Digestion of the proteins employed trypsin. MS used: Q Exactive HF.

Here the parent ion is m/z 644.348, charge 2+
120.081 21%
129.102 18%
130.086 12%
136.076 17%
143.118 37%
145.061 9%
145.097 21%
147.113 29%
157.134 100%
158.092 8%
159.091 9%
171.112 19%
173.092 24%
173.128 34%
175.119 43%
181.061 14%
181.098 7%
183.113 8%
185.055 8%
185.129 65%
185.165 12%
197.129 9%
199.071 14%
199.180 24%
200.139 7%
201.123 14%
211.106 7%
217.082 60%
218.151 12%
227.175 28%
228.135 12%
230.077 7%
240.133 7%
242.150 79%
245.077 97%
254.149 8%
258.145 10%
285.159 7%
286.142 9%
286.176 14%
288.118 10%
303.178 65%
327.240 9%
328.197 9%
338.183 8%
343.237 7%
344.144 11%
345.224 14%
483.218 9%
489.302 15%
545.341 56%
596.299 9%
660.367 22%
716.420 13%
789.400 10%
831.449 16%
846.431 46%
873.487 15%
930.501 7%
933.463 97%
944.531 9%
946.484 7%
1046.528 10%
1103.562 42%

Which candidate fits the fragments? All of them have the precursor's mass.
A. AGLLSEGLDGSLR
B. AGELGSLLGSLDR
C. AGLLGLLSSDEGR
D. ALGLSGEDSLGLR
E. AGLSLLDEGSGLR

The answer is D, ALGLSGEDSLGLR. Matched b and y ions by option: 6 for A, 2 for B, 4 for C, 10 for D and 5 for E.

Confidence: 0.99
Peak annotations: 157.13 [a2]; 933.46 [y9]; 245.08 [ED internal]; 242.15 [b3]; 185.13 [b2]; 217.08 [ED-CO internal]; 545.34 [y5]; 846.43 [y8]; 175.12 [y1]; 1103.56 [y11]; 143.12 [LG-CO internal]; 173.13 [LS-CO internal]; 660.37 [y6]; 171.11 [LG internal]; 201.12 [LS internal]; 345.22 [y3]; 258.15 [GLS internal]; 789.40 [y7]; 145.06 [SG internal]; 328.20 [y3-NH3]; 158.09 [y1-NH3]; 183.11 [LS-H2O internal]; 240.13 [GLS-H2O internal]